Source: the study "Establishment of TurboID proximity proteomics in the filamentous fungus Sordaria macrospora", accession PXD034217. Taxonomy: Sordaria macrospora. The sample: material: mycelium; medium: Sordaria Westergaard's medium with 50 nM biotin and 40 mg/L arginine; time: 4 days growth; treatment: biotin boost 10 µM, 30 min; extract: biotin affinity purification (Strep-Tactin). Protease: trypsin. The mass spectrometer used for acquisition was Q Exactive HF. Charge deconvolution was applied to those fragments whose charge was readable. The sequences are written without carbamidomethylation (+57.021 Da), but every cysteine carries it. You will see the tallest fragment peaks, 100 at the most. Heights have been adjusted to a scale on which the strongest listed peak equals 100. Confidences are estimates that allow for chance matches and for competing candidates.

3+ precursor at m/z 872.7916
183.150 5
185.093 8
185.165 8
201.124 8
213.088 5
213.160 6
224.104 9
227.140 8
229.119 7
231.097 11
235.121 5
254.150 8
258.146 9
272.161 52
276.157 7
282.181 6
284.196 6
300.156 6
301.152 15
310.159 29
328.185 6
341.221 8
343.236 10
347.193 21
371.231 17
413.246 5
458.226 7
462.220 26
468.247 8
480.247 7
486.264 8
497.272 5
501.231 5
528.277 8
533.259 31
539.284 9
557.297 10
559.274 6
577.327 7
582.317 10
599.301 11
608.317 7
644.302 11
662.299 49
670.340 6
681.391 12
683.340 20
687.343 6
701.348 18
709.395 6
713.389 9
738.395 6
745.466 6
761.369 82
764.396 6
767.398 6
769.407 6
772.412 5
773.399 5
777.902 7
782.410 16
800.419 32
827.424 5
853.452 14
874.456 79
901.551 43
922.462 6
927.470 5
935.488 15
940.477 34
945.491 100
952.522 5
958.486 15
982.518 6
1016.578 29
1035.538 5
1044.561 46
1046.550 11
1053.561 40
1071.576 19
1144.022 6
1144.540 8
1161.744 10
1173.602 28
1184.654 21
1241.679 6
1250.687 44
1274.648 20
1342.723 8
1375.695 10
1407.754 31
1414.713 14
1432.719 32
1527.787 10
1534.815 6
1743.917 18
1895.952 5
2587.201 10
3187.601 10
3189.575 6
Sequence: TGLVDASGVASLLGTTEVAIVEADAEK (confidence 99%)
Elemental formula: C112H190N28O43
Theoretical neutral mass: 2615.3542 Da
Precursor error: -0.5 ppm
Bonds covered: 20 of 26
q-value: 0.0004
Protein match: Heat shock protein 60 (SMACR_02337, A0A8S8ZTK5)
Residues: 530-556
Taxon: Sordaria macrospora
Neutral mass: 2615.353 Da
Identified fragments:
int LV-CO: 185.17
int SL: 201.12
int TE-H2O: 213.09
int LV: 213.16
int EV: 229.12
int TE: 231.10
b3-H2O: 254.15
y2-H2O: 258.15
b3: 272.16
y2: 276.16
int LLG: 284.20
int EVA: 300.16
int LVD: 328.19
a4: 343.24
y3: 347.19
b4: 371.23
y4: 462.22
b5-H2O: 468.25
y5: 533.26
b6-H2O: 539.28
b6: 557.30
y6: 662.30
b8-H2O: 683.34
b8: 701.35
y7: 761.37
y15-H2O++: 764.40
y15++: 773.40
b9-H2O: 782.41
b9: 800.42
b10-H2O: 853.45
y8: 874.46
y9-H2O: 927.47
b11-H2O: 940.48
y9: 945.49
b11: 958.49
y10: 1044.56
b12-H2O: 1053.56
b12: 1071.58
y11: 1173.60
b13: 1184.65
b14: 1241.68
y12: 1274.65
b15: 1342.72
y13: 1375.70
y14-H2O: 1414.71
y14: 1432.72
y15-H2O: 1527.79